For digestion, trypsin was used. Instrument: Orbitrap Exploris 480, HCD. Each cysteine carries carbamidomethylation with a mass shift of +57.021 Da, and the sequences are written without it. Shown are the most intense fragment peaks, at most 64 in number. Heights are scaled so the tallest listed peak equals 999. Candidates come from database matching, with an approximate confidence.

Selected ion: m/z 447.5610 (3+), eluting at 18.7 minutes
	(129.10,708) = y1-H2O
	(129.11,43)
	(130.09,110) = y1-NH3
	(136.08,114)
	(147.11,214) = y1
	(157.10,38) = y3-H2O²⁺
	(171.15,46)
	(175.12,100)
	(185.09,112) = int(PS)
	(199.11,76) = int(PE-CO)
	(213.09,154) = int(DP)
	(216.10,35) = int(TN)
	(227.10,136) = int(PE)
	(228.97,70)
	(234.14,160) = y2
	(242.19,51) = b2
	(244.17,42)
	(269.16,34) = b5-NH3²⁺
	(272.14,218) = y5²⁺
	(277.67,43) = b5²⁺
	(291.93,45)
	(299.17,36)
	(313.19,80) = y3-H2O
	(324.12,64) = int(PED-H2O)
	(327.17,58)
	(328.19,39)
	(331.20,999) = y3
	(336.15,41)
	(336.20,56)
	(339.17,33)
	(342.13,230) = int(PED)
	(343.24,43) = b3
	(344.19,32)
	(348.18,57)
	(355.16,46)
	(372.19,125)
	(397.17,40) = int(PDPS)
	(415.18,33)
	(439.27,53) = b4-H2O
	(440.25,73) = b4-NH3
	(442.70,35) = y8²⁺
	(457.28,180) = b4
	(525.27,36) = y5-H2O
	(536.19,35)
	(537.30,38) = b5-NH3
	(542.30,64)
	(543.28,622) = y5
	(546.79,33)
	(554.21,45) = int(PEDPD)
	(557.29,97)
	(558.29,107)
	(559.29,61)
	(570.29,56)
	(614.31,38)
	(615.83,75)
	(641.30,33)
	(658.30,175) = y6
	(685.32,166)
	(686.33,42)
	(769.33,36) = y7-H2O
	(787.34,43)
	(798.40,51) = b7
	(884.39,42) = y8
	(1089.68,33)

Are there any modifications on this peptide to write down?
No, nothing to report.

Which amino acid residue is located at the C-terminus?
Lysine, i.e. K.

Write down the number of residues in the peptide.
The peptide is 12 residues long.

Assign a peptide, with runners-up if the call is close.
IKTNPEDPDPSK
Probability: 0.99